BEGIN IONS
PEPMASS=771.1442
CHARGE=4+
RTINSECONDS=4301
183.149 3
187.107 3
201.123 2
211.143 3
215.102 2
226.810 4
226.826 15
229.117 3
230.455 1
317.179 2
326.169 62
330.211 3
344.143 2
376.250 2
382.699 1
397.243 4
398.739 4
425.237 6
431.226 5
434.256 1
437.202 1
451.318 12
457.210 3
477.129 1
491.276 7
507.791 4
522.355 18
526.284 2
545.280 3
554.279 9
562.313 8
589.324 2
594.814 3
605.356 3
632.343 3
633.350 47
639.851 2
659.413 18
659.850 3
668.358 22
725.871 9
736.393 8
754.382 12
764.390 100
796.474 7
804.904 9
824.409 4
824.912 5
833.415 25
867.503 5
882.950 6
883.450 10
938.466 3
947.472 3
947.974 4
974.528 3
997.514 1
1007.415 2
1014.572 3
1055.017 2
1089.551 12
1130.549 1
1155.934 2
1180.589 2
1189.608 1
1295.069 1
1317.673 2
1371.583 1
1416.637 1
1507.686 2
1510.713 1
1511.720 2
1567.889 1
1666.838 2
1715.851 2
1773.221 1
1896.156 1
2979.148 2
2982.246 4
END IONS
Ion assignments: y1 at 451.318 | y2 at 522.355 | y3 at 659.413 | y3 2+ at 330.211 | y4 at 796.474 | y4 2+ at 398.739 | y5 at 867.503 | y5 2+ at 434.256 | y6 at 1014.572 | y6 2+ at 507.791 | y7 2+ at 589.324 | y8 2+ at 639.851 | y9 2+ at 668.358 | y10 2+ at 725.871 | y11 2+ at 754.382 | y12 2+ at 804.904 | y13 2+ at 833.415 | y14 2+ at 882.950 | y15 2+ at 947.472 | b1 at 376.250 | b2 at 491.276 | b3 at 562.313 | b4 at 633.350 | b5 at 764.390 | b7 at 974.528 | b8 at 1089.551 | b10 at 1317.673 | y9-NH3 2+ at 659.850 | y13-H2O 2+ at 824.409 | y15-H2O 2+ at 938.466 | a4 at 605.356 | a5 at 736.393 | int(PL-CO) at 183.149 | int(DV-CO) at 187.107 | int(LD-CO) at 201.123 | int(PL) at 211.143 | int(DV) at 215.102 | int(LD) at 229.117 | int(PLD) at 326.169 | int(DVE) at 344.143 | int(PLDV) at 425.237 | int(MPLD) at 457.210 | int(PLDVE) at 554.279 | y13-H2O 2+ isotope at 824.912 | y14 2+ isotope at 883.450 | y15 2+ isotope at 947.974
Suggested sequence: (+304.21)-ADAAMPLDVEVGTGN(+0.98)GTYFAHHAK(+304.21) (confidence 0.99)
Calculated mass: 3080.5523 Da; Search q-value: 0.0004; Protein: tRNA (guanine-N(7)-)-methyltransferase (trmB, Q6MQU0); Position in protein: 31-54; Organism: Bdellovibrio bacteriovorus; Neutral mass: 3080.548 Da; Stretches of unproven order: P6-L7

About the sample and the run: The peptides come from proteins digested with trypsin. Instrument: Orbitrap Fusion Lumos.